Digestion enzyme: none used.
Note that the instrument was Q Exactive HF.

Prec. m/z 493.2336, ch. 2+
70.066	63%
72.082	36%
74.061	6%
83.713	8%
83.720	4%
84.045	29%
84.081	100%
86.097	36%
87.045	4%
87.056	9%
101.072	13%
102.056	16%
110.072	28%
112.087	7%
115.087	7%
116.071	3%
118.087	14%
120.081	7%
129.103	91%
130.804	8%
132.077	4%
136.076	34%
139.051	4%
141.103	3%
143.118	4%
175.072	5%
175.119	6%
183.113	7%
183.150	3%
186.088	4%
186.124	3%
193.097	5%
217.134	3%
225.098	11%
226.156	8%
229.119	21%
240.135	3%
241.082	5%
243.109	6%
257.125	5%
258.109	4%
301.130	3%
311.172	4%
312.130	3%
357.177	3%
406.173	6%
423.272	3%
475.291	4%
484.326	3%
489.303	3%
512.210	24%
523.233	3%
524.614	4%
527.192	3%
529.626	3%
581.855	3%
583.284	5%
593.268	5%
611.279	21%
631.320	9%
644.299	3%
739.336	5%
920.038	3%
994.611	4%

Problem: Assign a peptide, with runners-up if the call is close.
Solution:
1. SHSEAVQEV (prob. 0.99)

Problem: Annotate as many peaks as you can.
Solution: imm V (72.08) | imm E-H2O (84.05) | imm H (110.07) | b5 (512.21) | y2-H2O (229.12) | b6 (611.28) | imm E (102.06) | y1 (118.09) | imm Q (101.07) | b2 (225.10) | b7 (739.34) | b6-H2O (593.27) | a6 (583.28) | y3-H2O (357.18) | b3 (312.13)

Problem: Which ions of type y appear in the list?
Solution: y1.

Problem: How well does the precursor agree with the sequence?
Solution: The calculated m/z equals 493.2329; accordingly, the error equals +1.4 ppm.